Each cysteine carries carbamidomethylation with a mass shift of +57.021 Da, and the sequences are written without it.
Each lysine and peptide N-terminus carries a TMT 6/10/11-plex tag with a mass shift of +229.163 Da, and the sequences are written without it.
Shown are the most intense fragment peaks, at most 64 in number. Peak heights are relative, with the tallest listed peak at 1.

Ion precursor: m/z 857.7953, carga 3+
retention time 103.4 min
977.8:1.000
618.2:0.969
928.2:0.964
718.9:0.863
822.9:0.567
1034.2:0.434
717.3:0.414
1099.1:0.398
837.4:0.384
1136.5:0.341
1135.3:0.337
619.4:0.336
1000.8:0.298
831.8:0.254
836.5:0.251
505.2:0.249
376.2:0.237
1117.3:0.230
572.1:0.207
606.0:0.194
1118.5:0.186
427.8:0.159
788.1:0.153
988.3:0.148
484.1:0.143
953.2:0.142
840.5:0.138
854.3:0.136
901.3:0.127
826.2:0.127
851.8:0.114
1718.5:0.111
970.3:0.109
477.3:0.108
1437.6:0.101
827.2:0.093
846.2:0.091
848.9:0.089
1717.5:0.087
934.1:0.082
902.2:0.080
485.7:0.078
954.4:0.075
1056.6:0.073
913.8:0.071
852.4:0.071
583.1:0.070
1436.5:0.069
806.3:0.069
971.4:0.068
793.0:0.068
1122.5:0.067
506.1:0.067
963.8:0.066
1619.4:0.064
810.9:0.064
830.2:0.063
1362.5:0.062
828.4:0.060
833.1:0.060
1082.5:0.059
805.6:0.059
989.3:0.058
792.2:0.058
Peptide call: VQDSEISFPEGAEVHVLEK
Confidence: secure
Calculated mass: 2570.3634 Da; Intensity explained: 69%; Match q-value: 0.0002; Protein: SH3 and PX domain-containing protein 2A (Sh3pxd2a, O89032)
Annotation: 376.2 y1, 427.8 y5(2+), 477.3 y6(2+), 505.2 y2, 506.1 y2+i, 572.1 b3, 606.0 y9(2+), 618.2 y3, 619.4 y3+i, 717.3 y4, 718.9 y11(2+), 788.1 b5, 792.2 y12(2+), 851.8 prec-H2O(3+), 854.3 y5, 901.3 b6, 902.2 b6+i, 928.2 b15(2+), 970.3 b7-H2O, 971.4 b7-H2O+i, 977.8 b16(2+), 988.3 b7, 989.3 b7+i, 1000.8 y16(2+), 1034.2 b17(2+), 1082.5 y7, 1117.3 b8-H2O, 1118.5 b8-H2O+i, 1135.3 b8, 1136.5 y8-NH3, 1436.5 y11, 1717.5 b14, 1718.5 b14+i

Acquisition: The sample material stems from Mus musculus. The protease here was trypsin. Dissociation method: CID. MS2 resolution: low (0.5 m/z tolerance).